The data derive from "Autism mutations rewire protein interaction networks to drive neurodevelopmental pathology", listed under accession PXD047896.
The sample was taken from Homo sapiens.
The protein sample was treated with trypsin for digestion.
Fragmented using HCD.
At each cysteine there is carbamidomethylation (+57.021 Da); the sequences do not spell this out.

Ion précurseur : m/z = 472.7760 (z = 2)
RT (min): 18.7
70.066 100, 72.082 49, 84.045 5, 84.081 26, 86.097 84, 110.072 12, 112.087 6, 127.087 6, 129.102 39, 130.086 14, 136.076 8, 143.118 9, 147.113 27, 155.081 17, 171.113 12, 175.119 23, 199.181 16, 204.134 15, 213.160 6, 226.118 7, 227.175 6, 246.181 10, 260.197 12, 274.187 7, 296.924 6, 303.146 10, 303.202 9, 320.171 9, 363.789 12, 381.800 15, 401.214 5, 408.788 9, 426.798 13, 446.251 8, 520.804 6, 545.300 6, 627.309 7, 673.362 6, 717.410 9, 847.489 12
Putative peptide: PGASSSLVVK, 99%
Bonds covered: 5 of 9 | Cleavage: one end was not made by the enzyme | Residues whose order the peaks leave open: S4-V8
Fragment annotation:
| m/z | ion |
|---|---|
| 70.066 | imm P |
| 72.082 | imm V |
| 84.081 | imm K-NH3 |
| 86.097 | imm L/I |
| 127.087 | a2 |
| 129.102 | y1-H2O |
| 130.086 | y1-NH3 |
| 147.113 | y1 |
| 155.081 | b2 |
| 213.160 | int LV |
| 226.118 | b3 |
| 246.181 | y2 |
| 847.489 | y9 |